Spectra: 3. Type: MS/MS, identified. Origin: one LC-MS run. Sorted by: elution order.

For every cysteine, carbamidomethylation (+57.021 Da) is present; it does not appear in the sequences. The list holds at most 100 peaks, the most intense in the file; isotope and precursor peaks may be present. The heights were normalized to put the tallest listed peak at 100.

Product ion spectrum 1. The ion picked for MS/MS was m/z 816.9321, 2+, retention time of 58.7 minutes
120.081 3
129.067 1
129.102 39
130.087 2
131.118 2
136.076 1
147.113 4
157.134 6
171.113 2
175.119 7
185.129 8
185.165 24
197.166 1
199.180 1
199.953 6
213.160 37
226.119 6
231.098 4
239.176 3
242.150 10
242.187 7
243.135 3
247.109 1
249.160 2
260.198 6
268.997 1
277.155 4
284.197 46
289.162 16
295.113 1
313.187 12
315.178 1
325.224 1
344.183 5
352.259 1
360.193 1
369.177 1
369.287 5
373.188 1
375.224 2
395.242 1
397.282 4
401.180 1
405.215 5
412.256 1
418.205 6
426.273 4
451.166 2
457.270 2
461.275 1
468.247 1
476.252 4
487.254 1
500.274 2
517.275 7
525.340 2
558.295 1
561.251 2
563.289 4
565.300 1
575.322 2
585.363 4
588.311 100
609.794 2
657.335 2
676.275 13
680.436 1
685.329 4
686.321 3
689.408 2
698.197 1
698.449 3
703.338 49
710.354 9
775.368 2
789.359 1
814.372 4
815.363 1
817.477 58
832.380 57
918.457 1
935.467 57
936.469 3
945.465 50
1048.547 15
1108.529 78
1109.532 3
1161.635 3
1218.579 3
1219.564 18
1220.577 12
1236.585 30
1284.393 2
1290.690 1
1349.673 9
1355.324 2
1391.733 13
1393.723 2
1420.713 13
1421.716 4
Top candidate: LVALQYIEN[Deamidated]AVEGGR
P(correct): 0.99
Alternatives: none in contention
Observed mass: 1631.850 Da
Peak labels:
y1 175.119
y3 289.162
y4 418.205
y5 517.275
y6 588.311
y7 703.338
y8 832.380
y9 945.465
y10 1108.529
y11 1236.585
y12 1349.673
y13 1420.713
b2 213.160
b3 284.197
b4 397.282
b5 525.340
y4-NH3 401.180
y7-H2O 685.329
y8-H2O 814.372
y11-H2O 1218.579
y11-NH3 1219.564
y11-H2O++ 609.794
a2 185.165
a4 369.287
int AL-CO 157.134
int VA 171.113
int AL 185.129
int LQ 242.150
int IE 243.135
int YI-CO 249.160
int YI 277.155
int ALQ 313.187
int LQY 405.215
int VALQ 412.256
int ALQY 476.252
imm(Y) 136.076
y10 iso1 1109.532
y11-NH3 iso1 1220.577
y13 iso1 1421.716

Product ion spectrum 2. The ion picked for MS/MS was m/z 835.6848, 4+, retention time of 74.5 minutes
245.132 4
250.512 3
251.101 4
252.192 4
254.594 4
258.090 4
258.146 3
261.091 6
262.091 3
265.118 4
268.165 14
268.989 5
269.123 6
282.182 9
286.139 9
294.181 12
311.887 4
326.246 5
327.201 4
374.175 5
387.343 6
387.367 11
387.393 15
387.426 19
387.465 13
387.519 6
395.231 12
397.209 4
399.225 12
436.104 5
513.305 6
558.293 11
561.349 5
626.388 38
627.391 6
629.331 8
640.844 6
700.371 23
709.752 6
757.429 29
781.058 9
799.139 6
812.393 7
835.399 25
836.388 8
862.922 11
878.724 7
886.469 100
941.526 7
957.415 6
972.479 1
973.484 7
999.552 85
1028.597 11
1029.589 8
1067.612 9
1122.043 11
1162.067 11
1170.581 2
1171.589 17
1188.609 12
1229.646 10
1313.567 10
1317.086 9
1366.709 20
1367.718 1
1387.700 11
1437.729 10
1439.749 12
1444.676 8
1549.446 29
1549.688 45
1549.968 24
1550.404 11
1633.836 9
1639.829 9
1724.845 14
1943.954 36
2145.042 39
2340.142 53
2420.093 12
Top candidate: KVDAVIMELPVAESYQQAHSDLTLAAYTFK picked at isotope +1
P(correct): 0.99
Alternatives: none in contention
Observed mass: 3338.710 Da (M+1 peak)
Peak labels:
y2 294.181
y3 395.231
y4 558.293
y5 629.331
y6 700.371
y11 1229.646
y12 1366.709
y13 1437.729
y17 1943.954
y17++ 972.479
y20++ 1122.043
y21 2340.142
y21++ 1170.581
b5 513.305
b6 626.388
b7 757.429
b8 886.469
b9 999.552
y21-NH3++ 1162.067
b4-NH3 397.209
int IM 245.132
int SY 251.101
int ME 261.091
int YT 265.118
int PVA 268.165
int VDA 286.139
int IME 374.175
int DAVI 399.225
b6 iso1 627.391
y12 iso1 1367.718

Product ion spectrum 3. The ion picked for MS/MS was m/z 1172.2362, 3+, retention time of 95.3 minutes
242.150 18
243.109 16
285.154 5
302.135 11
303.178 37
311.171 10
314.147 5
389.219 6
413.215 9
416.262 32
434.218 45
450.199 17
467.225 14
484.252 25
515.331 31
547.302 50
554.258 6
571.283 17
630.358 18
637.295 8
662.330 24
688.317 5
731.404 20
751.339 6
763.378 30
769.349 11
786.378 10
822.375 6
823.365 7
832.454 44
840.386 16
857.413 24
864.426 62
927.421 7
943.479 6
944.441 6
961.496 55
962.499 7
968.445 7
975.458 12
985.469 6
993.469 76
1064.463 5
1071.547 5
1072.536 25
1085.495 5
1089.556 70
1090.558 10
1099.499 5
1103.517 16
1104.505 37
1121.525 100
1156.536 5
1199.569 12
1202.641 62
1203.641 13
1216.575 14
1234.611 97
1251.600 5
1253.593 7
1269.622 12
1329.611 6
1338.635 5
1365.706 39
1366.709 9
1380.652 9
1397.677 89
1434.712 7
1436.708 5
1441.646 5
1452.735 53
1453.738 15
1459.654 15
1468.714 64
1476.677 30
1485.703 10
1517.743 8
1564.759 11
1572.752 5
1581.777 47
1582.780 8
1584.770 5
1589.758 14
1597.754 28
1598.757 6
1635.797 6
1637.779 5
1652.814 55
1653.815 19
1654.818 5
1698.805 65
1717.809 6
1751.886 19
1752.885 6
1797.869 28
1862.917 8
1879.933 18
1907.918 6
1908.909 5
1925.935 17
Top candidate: GLNQASTNASN[Deamidated]GVNFIQVTEAYLQETTDIMQR
P(correct): 0.90
Alternatives: none in contention
Observed mass: 3513.687 Da
Peak labels:
y2 303.178
y3 434.218
y4 547.302
y5 662.330
y6 763.378
y7 864.426
y8 993.469
y9 1121.525
y10 1234.611
y11 1397.677
y12 1468.714
y13 1597.754
y14 1698.805
y15 1797.869
y16 1925.935
b3 285.154
b4 413.215
b5 484.252
b6 571.283
b8 786.378
b9 857.413
b10 944.441
b14 1329.611
b15 1476.677
b16 1589.758
b17 1717.809
y8-H2O 975.458
y9-H2O 1103.517
y9-NH3 1104.505
y11-NH3 1380.652
y16-H2O 1907.918
b5-NH3 467.225
b6-NH3 554.258
b8-NH3 769.349
b9-NH3 840.386
b10-NH3 927.421
b15-NH3 1459.654
int IQ 242.150
int NQ 243.109
int TEA 302.135
int NQA 314.147
int FIQ 389.219
y13 iso1 1598.757
y16-H2O iso1 1908.909

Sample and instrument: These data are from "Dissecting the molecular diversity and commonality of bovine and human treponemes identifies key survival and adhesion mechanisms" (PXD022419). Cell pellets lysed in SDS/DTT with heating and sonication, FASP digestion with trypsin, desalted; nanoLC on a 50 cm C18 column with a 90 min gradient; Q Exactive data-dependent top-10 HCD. The sample: organism: Treponema phagedenis; material: cell pellet. The peptides come from proteins digested with trypsin. Instrument of acquisition: Q Exactive.